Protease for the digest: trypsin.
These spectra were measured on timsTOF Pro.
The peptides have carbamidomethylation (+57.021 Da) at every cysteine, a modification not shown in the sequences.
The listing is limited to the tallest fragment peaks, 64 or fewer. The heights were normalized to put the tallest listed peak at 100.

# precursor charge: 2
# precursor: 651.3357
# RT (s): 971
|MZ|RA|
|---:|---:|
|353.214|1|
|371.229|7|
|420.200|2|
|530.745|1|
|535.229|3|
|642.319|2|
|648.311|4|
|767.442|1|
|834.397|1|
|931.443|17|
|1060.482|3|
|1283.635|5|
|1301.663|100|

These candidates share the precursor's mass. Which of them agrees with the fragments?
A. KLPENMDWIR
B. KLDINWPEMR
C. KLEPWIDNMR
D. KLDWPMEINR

Final answer: C, KLEPWIDNMR.

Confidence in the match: 99%
Matched peaks: p = 1301.66; y7 = 931.44; b3 = 371.23; y5 = 648.31; y8 = 1060.48; y4 = 535.23; y3 = 420.20; y8 2+ = 530.75; b6 = 767.44; y6 = 834.40; b3-H2O = 353.21